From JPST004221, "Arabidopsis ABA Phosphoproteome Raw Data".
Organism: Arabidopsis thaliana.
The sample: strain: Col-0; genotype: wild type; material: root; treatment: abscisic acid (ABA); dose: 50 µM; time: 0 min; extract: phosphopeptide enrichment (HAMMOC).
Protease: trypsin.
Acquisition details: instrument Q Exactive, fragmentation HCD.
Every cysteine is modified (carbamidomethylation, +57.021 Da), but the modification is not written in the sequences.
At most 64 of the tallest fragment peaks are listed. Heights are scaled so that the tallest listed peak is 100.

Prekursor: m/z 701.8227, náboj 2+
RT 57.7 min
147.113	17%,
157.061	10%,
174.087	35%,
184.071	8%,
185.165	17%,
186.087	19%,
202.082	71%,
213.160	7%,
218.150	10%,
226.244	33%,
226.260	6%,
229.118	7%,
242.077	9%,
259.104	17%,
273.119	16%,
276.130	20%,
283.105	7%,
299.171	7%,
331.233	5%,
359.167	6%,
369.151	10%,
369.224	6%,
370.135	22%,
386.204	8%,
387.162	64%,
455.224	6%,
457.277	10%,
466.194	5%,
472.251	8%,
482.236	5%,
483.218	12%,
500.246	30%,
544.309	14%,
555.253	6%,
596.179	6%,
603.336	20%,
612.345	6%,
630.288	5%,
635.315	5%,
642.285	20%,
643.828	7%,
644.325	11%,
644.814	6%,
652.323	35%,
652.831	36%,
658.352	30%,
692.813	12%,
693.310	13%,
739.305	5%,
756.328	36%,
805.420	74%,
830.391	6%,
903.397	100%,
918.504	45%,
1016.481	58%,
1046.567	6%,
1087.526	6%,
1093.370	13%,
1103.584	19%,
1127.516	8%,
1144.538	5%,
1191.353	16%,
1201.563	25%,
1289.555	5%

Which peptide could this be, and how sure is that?
1. NSGQIFNSGS(+79.97)LAK, probability 98%

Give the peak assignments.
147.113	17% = y1,
157.061	10% = unassigned,
174.087	35% = a2,
184.071	8% = b2-H2O,
185.165	17% = unassigned,
186.087	19% = internal GQ,
202.082	71% = b2,
213.160	7% = unassigned,
218.150	10% = y2,
226.244	33% = unassigned,
226.260	6% = unassigned,
229.118	7% = unassigned,
242.077	9% = b3-NH3,
259.104	17% = b3,
273.119	16% = internal SGQ,
276.130	20% = unassigned,
283.105	7% = unassigned,
299.171	7% = internal GQI,
331.233	5% = y3,
359.167	6% = a4,
369.151	10% = b4-H2O,
369.224	6% = unassigned,
370.135	22% = b4-NH3,
386.204	8% = internal SGQI,
387.162	64% = b4,
455.224	6% = unassigned,
457.277	10% = y5-H3PO4,
466.194	5% = unassigned,
472.251	8% = a5,
482.236	5% = b5-H2O,
483.218	12% = b5-NH3,
500.246	30% = b5,
544.309	14% = y6-H3PO4,
555.253	6% = y5,
596.179	6% = unassigned,
603.336	20% = unassigned,
612.345	6% = unassigned,
630.288	5% = b6-NH3,
635.315	5% = unassigned,
642.285	20% = y6,
643.828	7% = unassigned,
644.325	11% = unassigned,
644.814	6% = unassigned,
652.323	35% = unassigned,
652.831	36% = precursor-H3PO4++,
658.352	30% = y7-H3PO4,
692.813	12% = precursor-H2O++,
693.310	13% = precursor-NH3++,
739.305	5% = y7-NH3,
756.328	36% = y7,
805.420	74% = y8-H3PO4,
830.391	6% = unassigned,
903.397	100% = y8,
918.504	45% = y9-H3PO4,
1016.481	58% = y9,
1046.567	6% = y10-H3PO4,
1087.526	6% = b11-H3PO4,
1093.370	13% = unassigned,
1103.584	19% = y11-H3PO4,
1127.516	8% = y10-NH3,
1144.538	5% = y10,
1191.353	16% = unassigned,
1201.563	25% = y11,
1289.555	5% = unassigned

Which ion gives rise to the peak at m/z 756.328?
For m/z 756.328, the assignment is y7: the last 7 residues (NSGSLAK), charge 1+.

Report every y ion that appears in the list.
y1, y2, y3, y5, y6, y7, y8, y9, y10 and y11.